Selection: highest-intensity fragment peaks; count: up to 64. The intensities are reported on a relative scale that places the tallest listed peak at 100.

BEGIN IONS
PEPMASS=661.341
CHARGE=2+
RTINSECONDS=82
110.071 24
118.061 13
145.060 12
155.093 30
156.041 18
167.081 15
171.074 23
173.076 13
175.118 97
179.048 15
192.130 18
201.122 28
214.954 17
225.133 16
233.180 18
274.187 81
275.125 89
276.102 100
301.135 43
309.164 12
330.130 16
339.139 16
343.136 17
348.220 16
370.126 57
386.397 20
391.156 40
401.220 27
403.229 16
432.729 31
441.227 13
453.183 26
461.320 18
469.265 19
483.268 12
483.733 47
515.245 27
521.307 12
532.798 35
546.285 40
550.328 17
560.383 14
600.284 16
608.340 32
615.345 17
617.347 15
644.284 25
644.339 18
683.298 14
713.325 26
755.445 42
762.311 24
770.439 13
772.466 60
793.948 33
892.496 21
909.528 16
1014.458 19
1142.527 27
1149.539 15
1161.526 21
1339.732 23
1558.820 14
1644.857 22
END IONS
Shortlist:
1) (+304.21)-RVPDHHPC(+57.02) - high, 99%
Chemical formula: C50[13C]7H89N17[15N]2O15S
Explained intensity: 19%
Bonds covered: 6 of 7
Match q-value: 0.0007
From protein: T-complex protein 1 subunit beta (CCT2, P78371)
Location: 528-535
Species: Homo sapiens
Fragment ions:
y2	276.10
b4	772.47
b4-NH3	755.45
y6	762.31
imm(H)	110.07
b5-NH3	892.50
b1	461.32
b5	909.53
y1	179.05
b2	560.38

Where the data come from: The biological material was derived from Homo sapiens. Digestion was done with trypsin. The spectra come from Orbitrap Astral, and fragmentation was by HCD.